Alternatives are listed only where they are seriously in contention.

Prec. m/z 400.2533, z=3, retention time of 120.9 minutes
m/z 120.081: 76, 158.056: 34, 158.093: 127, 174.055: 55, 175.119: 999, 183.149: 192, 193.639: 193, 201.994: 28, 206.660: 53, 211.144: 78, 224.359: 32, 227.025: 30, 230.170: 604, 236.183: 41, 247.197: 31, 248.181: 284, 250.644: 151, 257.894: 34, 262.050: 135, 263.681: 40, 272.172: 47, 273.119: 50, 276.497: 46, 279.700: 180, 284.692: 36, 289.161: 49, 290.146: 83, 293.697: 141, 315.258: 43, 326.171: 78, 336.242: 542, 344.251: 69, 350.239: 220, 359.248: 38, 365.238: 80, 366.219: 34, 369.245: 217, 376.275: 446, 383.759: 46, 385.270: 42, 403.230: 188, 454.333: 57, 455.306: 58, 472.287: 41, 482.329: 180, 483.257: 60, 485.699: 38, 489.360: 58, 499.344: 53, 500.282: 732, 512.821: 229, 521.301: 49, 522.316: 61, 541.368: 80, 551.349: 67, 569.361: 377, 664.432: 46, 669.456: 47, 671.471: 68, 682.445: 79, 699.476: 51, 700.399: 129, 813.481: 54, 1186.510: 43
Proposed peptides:
- (tmt)-RLSLPLDR (confidence 99%)
Theoretical neutral mass: 1197.7396 Da
Mass error: -1.3 ppm
Backbone bonds with an ion: 7 of 7
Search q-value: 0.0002
Protein match: Bifunctional heparan sulfate N-deacetylase/N-sulfotransferase 1 (NDST1, P52848)
Precursor neutral mass: 1197.738 Da
Order taken from the database: none
Marked peaks: 175.12 -> y1, 290.15 -> y2, 403.23 -> y3, 500.28 -> y4, 250.64 -> y4²⁺, 700.40 -> y6, 813.48 -> y7, 193.64 -> b1²⁺, 293.70 -> b3²⁺, 699.48 -> b4, 350.24 -> b4²⁺, 455.31 -> b6²⁺, 512.82 -> b7²⁺, 158.09 -> y1-NH3, 273.12 -> y2-NH3, 483.26 -> y4-NH3, 482.33 -> b2-NH3, 569.36 -> b3-NH3, 284.69 -> b3-H2O²⁺, 682.45 -> b4-NH3, 671.47 -> a4, 183.15 -> int LP-CO, 211.14 -> int LP, 326.17 -> int PLD, 230.17 -> cleaved tag

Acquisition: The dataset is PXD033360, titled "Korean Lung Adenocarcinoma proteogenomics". This one is from Homo sapiens. Enzyme used for proteolysis: trypsin. The fragmentation method was HCD, and the measurements were made on Q Exactive.